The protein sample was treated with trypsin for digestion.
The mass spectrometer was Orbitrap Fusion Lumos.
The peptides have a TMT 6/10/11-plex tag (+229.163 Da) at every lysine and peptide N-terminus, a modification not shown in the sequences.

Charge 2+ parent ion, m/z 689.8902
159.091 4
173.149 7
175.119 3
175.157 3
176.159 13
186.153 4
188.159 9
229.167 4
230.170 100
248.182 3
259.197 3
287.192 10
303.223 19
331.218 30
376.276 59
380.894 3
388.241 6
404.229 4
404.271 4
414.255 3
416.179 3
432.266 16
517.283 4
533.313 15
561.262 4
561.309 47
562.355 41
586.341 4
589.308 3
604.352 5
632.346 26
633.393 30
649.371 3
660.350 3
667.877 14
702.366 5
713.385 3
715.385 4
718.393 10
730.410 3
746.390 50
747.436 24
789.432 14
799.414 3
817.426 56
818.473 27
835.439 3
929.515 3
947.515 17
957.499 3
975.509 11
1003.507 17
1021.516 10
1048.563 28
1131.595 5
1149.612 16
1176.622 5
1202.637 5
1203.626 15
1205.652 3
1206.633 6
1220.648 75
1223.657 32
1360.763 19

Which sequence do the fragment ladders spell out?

For the precursor at m/z 689.8902 in charge state 2+, the neutral mass is 1377.766 Da.

y fragments, read from the C-terminus, starting with one water and one proton (19.018):
y1 376.276: +357.258 = K(+229.16)
y2 562.355: +186.079 = W
y3 633.393: +71.038 = A
y4 747.436: +114.043 = N
y5 818.473: +71.037 = A
y6 947.515: +129.042 = E
y7 1048.563: +101.048 = T
Whole peptide (MH+) minus the last y ion: 330.21 = T with the terminal +229.16

b ladder from the N-terminus, baseline proton = 1.007:
b1 331.218: +330.211 = T with the terminal +229.16
b2 432.266: +101.048 = T
b3 561.309: +129.043 = E
b4 632.346: +71.037 = A
b5 746.390: +114.044 = N
b6 817.426: +71.036 = A
b7 1003.507: +186.081 = W
Gap between the last b ion and the whole peptide (MH+, less water): 357.26 = K(+229.16)

For the matched peptide, TTEANAWK, the calculated mass is 1377.766 Da.

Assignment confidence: firm, 99%
Identified fragments: 230.17 (whole tag); 376.28 (y1); 817.43 (b6); 746.39 (b5); 561.31 (b3); 562.36 (y2); 633.39 (y3); 331.22 (b1); 1048.56 (y7); 818.47 (y5); 632.35 (b4); 747.44 (y4); 303.22 (a1); 1003.51 (b7); 947.52 (y6); 432.27 (b2); 533.31 (a3); 789.43 (a6); 975.51 (a7); 718.39 (a5); 604.35 (a4); 159.09 (immonium W); 404.27 (a2); 730.41 (y4-NH3); 799.41 (b6-H2O); 414.26 (b2-H2O); 416.18 (TEAN internal)